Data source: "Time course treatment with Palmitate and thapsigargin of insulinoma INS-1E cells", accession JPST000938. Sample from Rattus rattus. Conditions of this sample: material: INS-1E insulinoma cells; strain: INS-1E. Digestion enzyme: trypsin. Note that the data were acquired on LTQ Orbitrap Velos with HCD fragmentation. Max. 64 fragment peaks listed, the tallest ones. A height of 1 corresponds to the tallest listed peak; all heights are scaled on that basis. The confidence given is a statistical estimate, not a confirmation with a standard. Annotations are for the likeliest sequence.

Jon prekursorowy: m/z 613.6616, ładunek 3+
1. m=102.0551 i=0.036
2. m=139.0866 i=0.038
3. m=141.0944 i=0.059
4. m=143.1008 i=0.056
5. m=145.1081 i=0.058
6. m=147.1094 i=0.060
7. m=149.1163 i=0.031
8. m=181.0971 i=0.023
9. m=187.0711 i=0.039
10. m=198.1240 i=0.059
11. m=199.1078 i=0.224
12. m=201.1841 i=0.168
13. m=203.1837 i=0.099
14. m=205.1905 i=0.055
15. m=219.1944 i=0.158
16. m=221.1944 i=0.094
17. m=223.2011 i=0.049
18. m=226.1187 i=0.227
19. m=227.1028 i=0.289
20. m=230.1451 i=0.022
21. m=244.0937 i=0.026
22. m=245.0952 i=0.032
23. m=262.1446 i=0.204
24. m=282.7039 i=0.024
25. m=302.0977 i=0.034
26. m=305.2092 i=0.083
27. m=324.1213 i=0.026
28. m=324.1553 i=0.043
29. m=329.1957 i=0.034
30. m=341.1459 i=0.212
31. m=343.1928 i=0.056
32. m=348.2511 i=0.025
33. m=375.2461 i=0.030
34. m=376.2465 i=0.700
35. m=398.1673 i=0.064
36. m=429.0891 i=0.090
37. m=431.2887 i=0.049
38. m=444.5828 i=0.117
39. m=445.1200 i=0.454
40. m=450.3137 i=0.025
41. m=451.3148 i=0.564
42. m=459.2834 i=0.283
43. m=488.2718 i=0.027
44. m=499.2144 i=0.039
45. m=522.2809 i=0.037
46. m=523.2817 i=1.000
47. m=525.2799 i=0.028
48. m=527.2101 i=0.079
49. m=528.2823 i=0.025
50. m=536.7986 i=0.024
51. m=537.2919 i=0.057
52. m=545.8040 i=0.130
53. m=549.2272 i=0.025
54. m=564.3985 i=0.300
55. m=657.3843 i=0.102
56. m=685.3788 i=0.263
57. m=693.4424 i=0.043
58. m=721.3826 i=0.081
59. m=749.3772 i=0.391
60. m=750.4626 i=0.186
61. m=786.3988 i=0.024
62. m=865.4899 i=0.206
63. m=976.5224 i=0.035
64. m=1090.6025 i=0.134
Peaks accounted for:
451.3148  y1+ +K(itraq8)
564.3985  y2+ +L
282.7039  y2++
693.4424  y3+ +E
750.4626  y4+ +G
865.4899  y5+ +D
1090.6025  y7+ +PQ
545.8040  y7++
376.2465  b1+ +(itraq8)-A
523.2817  b2+ +M(ox)
749.3772  b4+ +PE
976.5224  y6-NH3+
488.2718  y6-H2O++
536.7986  y7-H2O++
537.2919  y7-NH3++
459.2834  b2-CH4SO+
685.3788  b4-CH4SO+
348.2511  a1+
721.3826  a4+
187.0711  int. GE
198.1240  int. PQ-CO
199.1078  int. PE-CO
226.1187  int. PQ
227.1028  int. PE
244.0937  int. QD
245.0952  int. M(ox)P
302.0977  int. DGE
324.1553  int. PEP
341.1459  int. PQD
398.1673  int. PQDG
527.2101  int. PQDGE
102.0551  Imm-E
305.2092  cleaved tag
Sequence: (itraq8)-AM(ox)PEPQDGELK(itraq8) (prob. 99%)
Mods: an iTRAQ 8-plex tag on the N-terminus, oxidation on M2 and an iTRAQ 8-plex tag on K11
Elemental formula: C65[13C]14H131N19[15N]2O26S
Bonds covered: 8 of 10
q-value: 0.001
Protein match: Vesicle amine transport 1-like (Vat1l, M0R3N4)
Position in protein: 60-70
Stretches of unproven order: P3-E4, P5-Q6